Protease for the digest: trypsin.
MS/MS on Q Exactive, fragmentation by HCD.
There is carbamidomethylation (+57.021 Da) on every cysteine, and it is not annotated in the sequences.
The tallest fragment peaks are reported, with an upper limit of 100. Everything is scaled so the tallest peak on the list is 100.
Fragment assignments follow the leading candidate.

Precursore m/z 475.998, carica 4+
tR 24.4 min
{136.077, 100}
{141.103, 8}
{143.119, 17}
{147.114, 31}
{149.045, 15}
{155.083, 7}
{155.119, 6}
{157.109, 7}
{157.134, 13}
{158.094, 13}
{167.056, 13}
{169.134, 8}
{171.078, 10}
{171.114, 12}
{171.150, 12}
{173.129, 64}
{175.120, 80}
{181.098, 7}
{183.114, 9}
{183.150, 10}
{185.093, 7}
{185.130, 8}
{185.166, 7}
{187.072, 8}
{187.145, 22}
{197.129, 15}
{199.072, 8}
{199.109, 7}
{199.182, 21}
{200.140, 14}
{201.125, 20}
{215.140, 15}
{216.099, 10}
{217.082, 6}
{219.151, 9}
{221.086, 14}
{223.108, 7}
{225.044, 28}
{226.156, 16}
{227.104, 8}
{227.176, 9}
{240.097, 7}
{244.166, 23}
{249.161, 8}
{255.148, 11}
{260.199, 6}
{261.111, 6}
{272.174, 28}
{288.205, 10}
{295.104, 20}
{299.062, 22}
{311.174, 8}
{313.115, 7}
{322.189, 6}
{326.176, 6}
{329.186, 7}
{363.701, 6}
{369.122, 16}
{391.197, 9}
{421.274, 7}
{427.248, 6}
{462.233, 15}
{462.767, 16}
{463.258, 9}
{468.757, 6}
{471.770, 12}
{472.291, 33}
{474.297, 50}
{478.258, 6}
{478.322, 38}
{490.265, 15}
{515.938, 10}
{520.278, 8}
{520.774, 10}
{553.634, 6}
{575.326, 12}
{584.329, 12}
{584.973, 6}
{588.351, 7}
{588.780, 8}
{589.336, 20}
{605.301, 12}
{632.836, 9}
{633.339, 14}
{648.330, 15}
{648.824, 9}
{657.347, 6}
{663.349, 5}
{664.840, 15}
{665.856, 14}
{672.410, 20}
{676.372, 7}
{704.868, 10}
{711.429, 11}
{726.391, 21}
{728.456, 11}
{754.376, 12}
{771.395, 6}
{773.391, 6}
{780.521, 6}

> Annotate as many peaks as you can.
{"136.077": "Y immonium", "175.120": "y1", "462.767": "y8^2+", "665.856": "y11^2+", "158.094": "y1-17", "575.326": "y10-18^2+", "584.329": "y10^2+", "520.774": "y9^2+ M+1", "515.938": "y13^3+", "288.205": "y2", "520.278": "y9^2+", "311.174": "internal-LTN-18", "329.186": "internal-LTN", "157.109": "y1-18", "657.347": "y11-17^2+", "427.248": "y7^2+", "553.634": "y14^3+"}

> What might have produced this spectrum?
1. (ac)-AELTNYKDAASNRHLR (confidence 0.99)

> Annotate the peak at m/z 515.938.
The annotation at m/z 515.938 is y13^3+, which stands for the last 13 residues (TNYKDAASNRHLR), charge 3+.

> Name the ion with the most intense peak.
At m/z 136.077: Y immonium, corresponding to the immonium ion of tyrosine.